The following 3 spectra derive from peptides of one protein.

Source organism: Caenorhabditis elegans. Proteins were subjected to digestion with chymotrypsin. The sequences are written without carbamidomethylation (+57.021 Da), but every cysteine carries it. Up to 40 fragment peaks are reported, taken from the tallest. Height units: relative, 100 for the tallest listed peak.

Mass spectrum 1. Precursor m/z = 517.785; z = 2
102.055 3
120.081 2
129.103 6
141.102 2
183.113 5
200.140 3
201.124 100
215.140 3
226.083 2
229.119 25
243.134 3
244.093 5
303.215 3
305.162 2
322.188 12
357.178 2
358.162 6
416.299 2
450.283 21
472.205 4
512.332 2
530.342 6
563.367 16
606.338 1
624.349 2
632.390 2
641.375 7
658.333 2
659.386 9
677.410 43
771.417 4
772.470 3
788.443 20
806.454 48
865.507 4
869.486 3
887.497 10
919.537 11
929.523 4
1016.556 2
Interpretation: DLENIKRF
Certainty: confident
Peak annotations:
322.19	y2
450.28	y3
563.37	y4
677.41	y5
806.45	y6
919.54	y7
229.12	b2
358.16	b3
472.21	b4
869.49	b7
305.16	y2-NH3
788.44	y6-H2O
201.12	a2
215.14	internal LE-CO
226.08	internal EN-H2O
243.13	internal LE
244.09	internal EN
357.18	internal LEN
512.33	internal NIKR
102.06	immonium E
120.08	immonium F

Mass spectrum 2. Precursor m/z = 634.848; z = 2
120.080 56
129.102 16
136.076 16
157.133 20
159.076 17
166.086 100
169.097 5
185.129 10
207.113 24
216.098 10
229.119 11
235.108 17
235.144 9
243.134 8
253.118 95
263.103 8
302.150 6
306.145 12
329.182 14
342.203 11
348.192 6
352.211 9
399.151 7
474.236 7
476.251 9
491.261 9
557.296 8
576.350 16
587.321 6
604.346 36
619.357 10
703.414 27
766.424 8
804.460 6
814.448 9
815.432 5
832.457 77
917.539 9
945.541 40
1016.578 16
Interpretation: KFSQIVELASF
Certainty: confident
Peak annotations:
166.09	y1
253.12	y2
491.26	b4
604.35	b5
703.41	b6
352.21	b6^2+
832.46	b7
945.54	b8
1016.58	b9
235.11	y2-H2O
306.15	y3-H2O
474.24	b4-NH3
587.32	b5-NH3
814.45	b7-H2O
815.43	b7-NH3
576.35	a5
804.46	a7
157.13	internal LA-CO
159.08	internal AS
185.13	internal LA
216.10	internal SQ
229.12	internal VE
243.13	internal EL
329.18	internal SQI
342.20	internal IVE
476.25	internal FSQI
120.08	immonium F

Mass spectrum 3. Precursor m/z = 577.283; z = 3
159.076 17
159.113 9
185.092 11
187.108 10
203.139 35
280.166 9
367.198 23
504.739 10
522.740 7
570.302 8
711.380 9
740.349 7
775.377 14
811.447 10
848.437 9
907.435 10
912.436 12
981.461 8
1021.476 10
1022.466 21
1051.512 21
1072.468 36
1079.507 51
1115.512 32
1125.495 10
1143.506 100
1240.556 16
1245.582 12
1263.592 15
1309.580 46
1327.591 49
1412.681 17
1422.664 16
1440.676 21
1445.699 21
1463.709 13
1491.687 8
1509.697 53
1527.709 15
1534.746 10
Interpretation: IKDRM[Oxidation]DHCAPSLSAL
Certainty: confident
Peak annotations:
203.14	y2
775.38	b6
912.44	b7
1072.47	b8
1143.51	b9
1240.56	b10
1327.59	b11
1440.68	b12
1527.71	b13
711.38	b6-CH4SO
848.44	b7-CH4SO
1079.51	b9-CH4SO
1125.50	b9-H2O
1263.59	b11-CH4SO
1309.58	b11-H2O
1422.66	b12-H2O
1463.71	b13-CH4SO
1509.70	b13-H2O
1534.75	b14-CH4SO
1115.51	a9
1412.68	a12
159.08	internal SA
185.09	internal PS

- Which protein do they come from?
  Nucleolar protein 56 (nol-56, Q21276).

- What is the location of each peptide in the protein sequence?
  KFSQIVELASF (43-53), DLENIKRF (266-273), IKDRMDHCAPSLSAL (291-305).

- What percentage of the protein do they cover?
  The peptides include 34 of the 486 residues of the protein (7%).